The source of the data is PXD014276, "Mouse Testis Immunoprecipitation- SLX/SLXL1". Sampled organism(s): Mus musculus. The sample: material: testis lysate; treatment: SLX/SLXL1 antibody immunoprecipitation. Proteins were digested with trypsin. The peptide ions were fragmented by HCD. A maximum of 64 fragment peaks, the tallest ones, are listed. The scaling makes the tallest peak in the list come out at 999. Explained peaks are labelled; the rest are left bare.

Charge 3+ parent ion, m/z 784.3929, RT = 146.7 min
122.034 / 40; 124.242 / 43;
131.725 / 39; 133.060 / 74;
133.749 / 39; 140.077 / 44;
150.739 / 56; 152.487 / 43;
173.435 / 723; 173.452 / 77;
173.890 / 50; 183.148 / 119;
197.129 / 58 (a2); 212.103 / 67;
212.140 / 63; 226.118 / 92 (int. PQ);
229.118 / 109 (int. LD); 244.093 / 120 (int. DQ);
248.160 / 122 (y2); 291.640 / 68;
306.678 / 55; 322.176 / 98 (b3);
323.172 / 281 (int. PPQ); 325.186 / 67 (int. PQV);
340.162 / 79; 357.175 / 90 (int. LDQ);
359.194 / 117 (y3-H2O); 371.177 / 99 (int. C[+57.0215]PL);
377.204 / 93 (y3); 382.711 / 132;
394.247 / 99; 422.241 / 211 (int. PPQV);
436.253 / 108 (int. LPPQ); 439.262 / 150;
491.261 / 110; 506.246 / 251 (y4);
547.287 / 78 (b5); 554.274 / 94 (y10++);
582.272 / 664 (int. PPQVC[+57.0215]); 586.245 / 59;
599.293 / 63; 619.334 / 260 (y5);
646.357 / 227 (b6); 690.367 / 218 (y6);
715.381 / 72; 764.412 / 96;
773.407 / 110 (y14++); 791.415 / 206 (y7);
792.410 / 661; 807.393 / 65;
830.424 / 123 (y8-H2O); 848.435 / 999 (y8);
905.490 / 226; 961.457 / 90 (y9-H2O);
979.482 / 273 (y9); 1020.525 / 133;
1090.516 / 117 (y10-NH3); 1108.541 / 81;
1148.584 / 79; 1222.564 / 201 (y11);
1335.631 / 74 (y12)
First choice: [-17.0265]-QLPPQVC[+57.0215]PLLDQMGTALEETK, 0.99
Modified residues: cyclisation to pyroglutamate on the N-terminus and carbamidomethylation on C7; Molecular formula: C102H167N25O34S2; Calculated mass: 2350.1549 Da; Mass error: +0.9 ppm; Explained intensity: 60%; Source protein: X-linked retinitis pigmentosa GTPase regulator-interacting protein 1 (Rpgrip1, Q9EPQ2); Location: 370-390; Neutral mass: 2350.157 Da; Order not fixed by the main ion series: Q1-P3, P4-Q5, P8-L9, T20-K21